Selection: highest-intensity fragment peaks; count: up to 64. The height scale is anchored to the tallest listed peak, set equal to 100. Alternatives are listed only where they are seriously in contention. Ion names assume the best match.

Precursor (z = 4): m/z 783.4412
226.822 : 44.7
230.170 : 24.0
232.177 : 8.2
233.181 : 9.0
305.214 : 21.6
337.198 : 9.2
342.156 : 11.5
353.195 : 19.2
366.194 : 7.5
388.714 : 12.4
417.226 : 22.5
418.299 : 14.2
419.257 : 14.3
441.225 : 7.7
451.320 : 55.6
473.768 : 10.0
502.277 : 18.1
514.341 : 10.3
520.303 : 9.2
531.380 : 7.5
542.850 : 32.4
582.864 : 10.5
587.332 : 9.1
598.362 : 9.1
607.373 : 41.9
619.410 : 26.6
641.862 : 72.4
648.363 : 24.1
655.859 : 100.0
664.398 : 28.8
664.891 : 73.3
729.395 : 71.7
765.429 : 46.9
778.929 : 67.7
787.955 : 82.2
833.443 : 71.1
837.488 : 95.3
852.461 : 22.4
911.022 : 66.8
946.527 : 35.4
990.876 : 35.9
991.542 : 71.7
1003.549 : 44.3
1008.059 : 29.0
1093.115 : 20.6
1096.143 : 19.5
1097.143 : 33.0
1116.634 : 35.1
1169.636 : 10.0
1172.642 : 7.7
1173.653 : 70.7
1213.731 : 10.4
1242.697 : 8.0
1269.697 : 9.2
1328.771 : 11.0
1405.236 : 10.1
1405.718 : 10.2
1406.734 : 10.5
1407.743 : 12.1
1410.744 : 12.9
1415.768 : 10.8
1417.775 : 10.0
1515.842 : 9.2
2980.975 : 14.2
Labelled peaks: 451.320: y1+, 514.341: y4++, 542.850: y5++, 1213.731: y6+, 607.373: y6++, 1328.771: y7+, 664.891: y7++, 787.955: y9++, 837.488: y10++, 911.022: y11++, 1008.059: y13++, 1093.115: y15++, 419.257: b1+, 520.303: b2+, 648.363: b3+, 833.443: b6+, 946.527: b7+, 1003.549: b8+, 1116.634: b9+, 1173.653: b10+, 655.859: b11++, 729.395: b12++, 778.929: b13++, 852.461: b14++, 598.362: y6-H2O++, 342.156: internal GHF, 441.225: internal GHFV, 305.214: tag ion
Assignment: [TMTpro]-NTQGAGIGLGHFVFVDEGGSK[TMTpro]K[TMTpro]
Probability: 0.99
Mods: a TMTpro tag on the N-terminus, a TMTpro tag on K21 and a TMTpro tag on K22
Molecular formula: C122[13C]21H227N31[15N]6O40
Calculated monoisotopic mass: 3129.7393 Da
Explained intensity: 62%
From protein: Uncharacterized protein (Bd3757, Q6MH08)
Residues: 85-106
Order taken from the database: G4-G6, G19-K21

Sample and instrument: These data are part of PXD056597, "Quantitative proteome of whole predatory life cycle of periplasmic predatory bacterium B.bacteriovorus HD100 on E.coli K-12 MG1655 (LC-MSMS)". The sample material stems from Bdellovibrio bacteriovorus HD100. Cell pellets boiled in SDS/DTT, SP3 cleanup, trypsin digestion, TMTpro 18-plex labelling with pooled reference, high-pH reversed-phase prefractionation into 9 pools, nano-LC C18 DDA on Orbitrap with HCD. Experimental condition: strain: HD100 and K-12 MG1655; material: cell pellet; genotype: wild type; medium: Ca/HEPES buffer. Proteins were subjected to digestion with trypsin. Measurements were performed with Orbitrap Fusion Lumos as the instrument.